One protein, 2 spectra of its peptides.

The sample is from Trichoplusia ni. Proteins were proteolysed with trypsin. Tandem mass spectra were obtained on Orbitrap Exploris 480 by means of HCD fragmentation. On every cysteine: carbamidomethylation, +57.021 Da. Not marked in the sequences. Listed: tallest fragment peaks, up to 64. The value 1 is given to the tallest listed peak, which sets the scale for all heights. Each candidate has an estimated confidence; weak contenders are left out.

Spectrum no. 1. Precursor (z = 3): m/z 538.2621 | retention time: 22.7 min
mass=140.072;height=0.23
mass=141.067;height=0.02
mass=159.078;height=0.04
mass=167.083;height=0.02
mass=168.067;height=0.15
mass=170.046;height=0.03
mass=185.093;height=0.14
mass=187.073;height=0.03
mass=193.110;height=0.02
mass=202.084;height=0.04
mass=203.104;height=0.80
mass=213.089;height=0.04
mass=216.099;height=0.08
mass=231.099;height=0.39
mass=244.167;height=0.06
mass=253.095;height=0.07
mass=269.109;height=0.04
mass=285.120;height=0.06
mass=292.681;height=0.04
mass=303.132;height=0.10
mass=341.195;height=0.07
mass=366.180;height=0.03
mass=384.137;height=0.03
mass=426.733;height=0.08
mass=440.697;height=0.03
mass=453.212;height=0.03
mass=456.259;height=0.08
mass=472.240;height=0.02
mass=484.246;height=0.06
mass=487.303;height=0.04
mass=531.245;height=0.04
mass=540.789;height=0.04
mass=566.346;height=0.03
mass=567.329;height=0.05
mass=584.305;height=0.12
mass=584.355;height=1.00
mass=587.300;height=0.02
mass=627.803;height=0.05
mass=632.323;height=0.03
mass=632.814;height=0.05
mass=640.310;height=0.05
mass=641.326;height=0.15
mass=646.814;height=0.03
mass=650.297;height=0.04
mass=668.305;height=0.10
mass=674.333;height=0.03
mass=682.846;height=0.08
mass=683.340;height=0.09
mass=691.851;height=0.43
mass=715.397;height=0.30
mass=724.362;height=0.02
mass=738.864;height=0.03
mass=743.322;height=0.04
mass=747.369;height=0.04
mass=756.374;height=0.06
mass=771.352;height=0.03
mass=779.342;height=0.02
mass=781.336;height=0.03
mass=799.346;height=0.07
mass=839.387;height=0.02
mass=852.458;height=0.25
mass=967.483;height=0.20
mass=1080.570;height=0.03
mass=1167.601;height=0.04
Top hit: TETNSIDHMPSRPK, confident, 99%
Matched peaks:
mass=140.072;height=0.23 unassigned
mass=141.067;height=0.02 unassigned
mass=159.078;height=0.04 unassigned
mass=167.083;height=0.02 int. PS-18
mass=168.067;height=0.15 unassigned
mass=170.046;height=0.03 unassigned
mass=185.093;height=0.14 int. PS
mass=187.073;height=0.03 unassigned
mass=193.110;height=0.02 unassigned
mass=202.084;height=0.04 int. NS
mass=203.104;height=0.80 a2
mass=213.089;height=0.04 b2-18
mass=216.099;height=0.08 int. TN
mass=231.099;height=0.39 b2
mass=244.167;height=0.06 y2
mass=253.095;height=0.07 int. DH
mass=269.109;height=0.04 int. HM
mass=285.120;height=0.06 int. TNS-18
mass=292.681;height=0.04 y5^2+
mass=303.132;height=0.10 int. TNS
mass=341.195;height=0.07 int. PSR
mass=366.180;height=0.03 int. IDH
mass=384.137;height=0.03 int. DHM
mass=426.733;height=0.08 y7^2+
mass=440.697;height=0.03 b8-18^2+
mass=453.212;height=0.03 int. SIDH
mass=456.259;height=0.08 unassigned
mass=472.240;height=0.02 int. MPSR
mass=484.246;height=0.06 y8^2+
mass=487.303;height=0.04 y4
mass=531.245;height=0.04 unassigned
mass=540.789;height=0.04 y9^2+
mass=566.346;height=0.03 y5-18
mass=567.329;height=0.05 y5-17
mass=584.305;height=0.12 y10^2+
mass=584.355;height=1.00 y5
mass=587.300;height=0.02 unassigned
mass=627.803;height=0.05 unassigned
mass=632.323;height=0.03 y11-18^2+
mass=632.814;height=0.05 y11-17^2+
mass=640.310;height=0.05 unassigned
mass=641.326;height=0.15 y11^2+
mass=646.814;height=0.03 unassigned
mass=650.297;height=0.04 unassigned
mass=668.305;height=0.10 unassigned
mass=674.333;height=0.03 unassigned
mass=682.846;height=0.08 y12-18^2+
mass=683.340;height=0.09 y12-17^2+
mass=691.851;height=0.43 y12^2+
mass=715.397;height=0.30 y6
mass=724.362;height=0.02 unassigned
mass=738.864;height=0.03 unassigned
mass=743.322;height=0.04 b7-18
mass=747.369;height=0.04 y13-18^2+
mass=756.374;height=0.06 y13^2+
mass=771.352;height=0.03 unassigned
mass=779.342;height=0.02 unassigned
mass=781.336;height=0.03 unassigned
mass=799.346;height=0.07 unassigned
mass=839.387;height=0.02 unassigned
mass=852.458;height=0.25 y7
mass=967.483;height=0.20 y8
mass=1080.570;height=0.03 y9
mass=1167.601;height=0.04 y10

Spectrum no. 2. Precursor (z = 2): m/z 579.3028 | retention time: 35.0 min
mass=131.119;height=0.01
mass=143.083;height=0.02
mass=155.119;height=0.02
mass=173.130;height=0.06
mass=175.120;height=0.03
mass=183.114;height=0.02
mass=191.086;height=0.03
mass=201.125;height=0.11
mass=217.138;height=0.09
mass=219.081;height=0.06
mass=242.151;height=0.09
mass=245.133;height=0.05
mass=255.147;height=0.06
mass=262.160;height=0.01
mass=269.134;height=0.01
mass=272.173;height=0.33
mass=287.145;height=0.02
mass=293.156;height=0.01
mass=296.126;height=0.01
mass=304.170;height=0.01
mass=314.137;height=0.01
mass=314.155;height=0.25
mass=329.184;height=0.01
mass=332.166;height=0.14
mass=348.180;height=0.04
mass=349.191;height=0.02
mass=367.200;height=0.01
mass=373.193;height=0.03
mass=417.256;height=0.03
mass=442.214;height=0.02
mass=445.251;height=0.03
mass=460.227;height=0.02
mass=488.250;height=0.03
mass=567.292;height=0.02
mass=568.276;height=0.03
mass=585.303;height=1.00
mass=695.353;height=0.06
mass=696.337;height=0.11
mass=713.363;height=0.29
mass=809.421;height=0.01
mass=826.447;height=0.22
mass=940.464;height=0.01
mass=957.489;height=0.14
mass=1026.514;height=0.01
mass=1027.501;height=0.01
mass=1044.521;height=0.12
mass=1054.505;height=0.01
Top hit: LSMLQPSEPR, confident, 99%
Matched peaks:
mass=131.119;height=0.01 unassigned
mass=143.083;height=0.02 unassigned
mass=155.119;height=0.02 unassigned
mass=173.130;height=0.06 a2
mass=175.120;height=0.03 y1
mass=183.114;height=0.02 b2-18
mass=191.086;height=0.03 int. SM-28
mass=201.125;height=0.11 b2
mass=217.138;height=0.09 int. ML-28
mass=219.081;height=0.06 int. SM
mass=242.151;height=0.09 int. LQ
mass=245.133;height=0.05 int. ML
mass=255.147;height=0.06 y2-17
mass=262.160;height=0.01 unassigned
mass=269.134;height=0.01 unassigned
mass=272.173;height=0.33 y2
mass=287.145;height=0.02 unassigned
mass=293.156;height=0.01 y5^2+
mass=296.126;height=0.01 int. PSE-18
mass=304.170;height=0.01 a3
mass=314.137;height=0.01 int. PSE
mass=314.155;height=0.25 b3-18
mass=329.184;height=0.01 unassigned
mass=332.166;height=0.14 b3
mass=348.180;height=0.04 y6-18^2+
mass=349.191;height=0.02 unassigned
mass=367.200;height=0.01 unassigned
mass=373.193;height=0.03 int. MLQ
mass=417.256;height=0.03 a4
mass=442.214;height=0.02 unassigned
mass=445.251;height=0.03 b4
mass=460.227;height=0.02 int. SMLQ
mass=488.250;height=0.03 y4
mass=567.292;height=0.02 y5-18
mass=568.276;height=0.03 y5-17
mass=585.303;height=1.00 y5
mass=695.353;height=0.06 y6-18
mass=696.337;height=0.11 y6-17
mass=713.363;height=0.29 y6
mass=809.421;height=0.01 y7-17
mass=826.447;height=0.22 y7
mass=940.464;height=0.01 y8-17
mass=957.489;height=0.14 y8
mass=1026.514;height=0.01 y9-18
mass=1027.501;height=0.01 y9-17
mass=1044.521;height=0.12 y9
mass=1054.505;height=0.01 unassigned

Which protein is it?
(E3-independent) E2 ubiquitin-conjugating enzyme (LOC113508721, A0A7E5X590).

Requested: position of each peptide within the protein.
TETNSIDHMPSRPK (334-347), LSMLQPSEPR (1073-1082).

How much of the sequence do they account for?
Out of 1365 residues, 24; that is 2%.